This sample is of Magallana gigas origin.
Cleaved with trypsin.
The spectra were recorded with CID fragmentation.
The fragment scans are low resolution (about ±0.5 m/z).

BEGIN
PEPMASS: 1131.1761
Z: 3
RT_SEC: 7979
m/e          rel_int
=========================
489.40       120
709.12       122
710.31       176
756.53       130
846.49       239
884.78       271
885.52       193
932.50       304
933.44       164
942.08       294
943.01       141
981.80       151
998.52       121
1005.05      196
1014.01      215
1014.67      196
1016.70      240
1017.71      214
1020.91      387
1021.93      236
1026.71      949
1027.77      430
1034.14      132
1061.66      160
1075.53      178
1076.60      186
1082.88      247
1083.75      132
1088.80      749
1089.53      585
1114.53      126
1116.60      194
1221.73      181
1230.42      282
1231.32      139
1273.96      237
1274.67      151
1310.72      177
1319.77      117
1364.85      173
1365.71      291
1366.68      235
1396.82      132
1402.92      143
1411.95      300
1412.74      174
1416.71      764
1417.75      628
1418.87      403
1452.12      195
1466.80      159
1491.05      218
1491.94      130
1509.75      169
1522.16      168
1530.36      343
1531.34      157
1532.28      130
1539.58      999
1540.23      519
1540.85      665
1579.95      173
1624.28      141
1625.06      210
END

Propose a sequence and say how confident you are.
GAWPSAYLSVQHVIDC(cam)GNAGSC(cam)EGGDDVGVWK, 0.99

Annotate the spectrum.
y(4) (489.40) | b(8) (846.49) | y(17)^2 or b(16)-NH3^2 (884.78) | y(9) (932.50) | y(18)^2 (942.08) | y(19)^2 (998.52) | b(19)-H2O^2 (1005.05) | b(19)^2 (1014.01) | y(29)^3 (1026.71) | y(10) (1061.66) | y(30)^3 (1088.80) | y(21)^2 (1116.60) | y(23)^2 or b(23)^2 (1230.42) | y(24)^2 (1273.96) | y(13) (1365.71) | y(13) iso1 (1366.68) | b(13) (1396.82) | b(27)^2 or y(26)-H2O^2 (1402.92) | y(26)^2 (1411.95) | b(28)^2 (1452.12) | y(28)^2 (1491.05) | b(14) (1509.75) | b(30)^2 (1530.36) | y(29)^2 (1539.58) | b(15) (1625.06)

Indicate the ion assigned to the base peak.
Peak at m/z 1539.58, assigned y(29)^2: the last 29 residues (PSAYLSVQHVIDCGNAGSCEGGDDVGVWK), charge 2+.

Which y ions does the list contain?
y4, y9, y10, y13, y18, y19, y21, y24, y26, y28, y29 and y30.

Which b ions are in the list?
b8, b13, b14, b15, b19, b28 and b30.